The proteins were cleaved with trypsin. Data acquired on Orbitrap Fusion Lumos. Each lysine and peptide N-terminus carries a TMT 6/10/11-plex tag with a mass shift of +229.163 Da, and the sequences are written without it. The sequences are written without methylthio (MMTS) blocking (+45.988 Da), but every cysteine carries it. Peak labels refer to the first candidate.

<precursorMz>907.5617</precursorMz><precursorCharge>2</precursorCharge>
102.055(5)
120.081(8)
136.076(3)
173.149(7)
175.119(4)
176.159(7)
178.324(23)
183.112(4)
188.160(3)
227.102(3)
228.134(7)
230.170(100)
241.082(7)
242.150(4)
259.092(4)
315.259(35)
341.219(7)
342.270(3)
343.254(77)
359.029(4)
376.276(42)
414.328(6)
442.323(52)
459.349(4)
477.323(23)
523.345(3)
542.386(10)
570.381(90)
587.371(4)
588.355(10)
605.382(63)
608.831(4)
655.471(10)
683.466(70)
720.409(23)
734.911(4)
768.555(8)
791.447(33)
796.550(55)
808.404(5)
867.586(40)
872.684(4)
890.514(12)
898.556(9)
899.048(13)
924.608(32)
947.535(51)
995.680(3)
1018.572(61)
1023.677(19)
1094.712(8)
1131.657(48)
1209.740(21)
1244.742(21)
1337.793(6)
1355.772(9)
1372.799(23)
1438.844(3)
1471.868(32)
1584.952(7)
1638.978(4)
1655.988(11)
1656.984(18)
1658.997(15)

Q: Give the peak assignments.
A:
376.276 y1+
477.323 y2+
605.382 y3+
720.409 y4+
791.447 y5+
890.514 y6+
947.535 y7+
1018.572 y8+
1131.657 y9+
1244.742 y10+
1372.799 y11+
1471.868 y12+
343.254 b1+
442.323 b2+
570.381 b3+
683.466 b4+
796.550 b5+
867.586 b6+
924.608 b7+
1023.677 b8+
1094.712 b9+
1209.740 b10+
1337.793 b11+
1438.844 b12+
587.371 y3-H2O+
588.355 y3-NH3+
1355.772 y11-NH3+
315.259 a1+
414.328 a2+
542.386 a3+
655.471 a4+
768.555 a5+
995.680 a8+
898.556 p-H2O++
899.048 p-NH3++
228.134 int VQ
242.150 int QL
341.219 int VQL
230.170 tag ion

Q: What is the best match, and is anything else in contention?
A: IVQLLAGVADQTK (99%)

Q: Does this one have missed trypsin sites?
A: No site was missed.